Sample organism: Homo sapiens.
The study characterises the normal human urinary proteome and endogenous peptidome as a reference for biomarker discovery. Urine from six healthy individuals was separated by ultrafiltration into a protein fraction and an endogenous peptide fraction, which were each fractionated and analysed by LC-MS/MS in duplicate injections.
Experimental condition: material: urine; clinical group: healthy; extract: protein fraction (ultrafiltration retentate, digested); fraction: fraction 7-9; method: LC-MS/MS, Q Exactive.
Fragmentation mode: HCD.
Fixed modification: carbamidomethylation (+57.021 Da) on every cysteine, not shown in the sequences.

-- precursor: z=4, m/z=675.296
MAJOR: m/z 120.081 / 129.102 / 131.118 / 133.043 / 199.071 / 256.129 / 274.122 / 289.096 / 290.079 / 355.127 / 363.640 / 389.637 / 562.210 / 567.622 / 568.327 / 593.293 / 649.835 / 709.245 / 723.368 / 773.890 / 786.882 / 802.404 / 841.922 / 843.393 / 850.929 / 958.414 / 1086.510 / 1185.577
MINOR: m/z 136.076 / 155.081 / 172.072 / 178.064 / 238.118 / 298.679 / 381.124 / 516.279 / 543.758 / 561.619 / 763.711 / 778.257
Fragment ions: 850.929 -> y14^2+; 133.043 -> immonium C(cam); 802.404 -> y13^2+; 274.122 -> b2; 1086.510 -> y8; 958.414 -> y7; 567.622 -> y14^3+; 129.102 -> y1-18; 841.922 -> y14-18^2+; 723.368 -> y11^2+; 709.245 -> b5; 562.210 -> b4; 290.079 -> int. CE; 649.835 -> y10^2+; 568.327 -> y4; 843.393 -> y6; 593.293 -> y9^2+; 120.081 -> immonium F; 256.129 -> int. PGT; 289.096 -> int. CQ; 1185.577 -> y9; 773.890 -> y12^2+; 516.279 -> int. PGTFL; 543.758 -> y8^2+; 155.081 -> int. PG; 238.118 -> int. PGT-18
ID: LCCQM[Oxidation]CEPGTFLVKDCDQHRK (very high)
Modifications: oxidation on M5
Molecular formula: C109H176N34O36S5
Intensity explained: 75%
Source protein: CD27 antigen (CD27, P26842)
Location: 38-58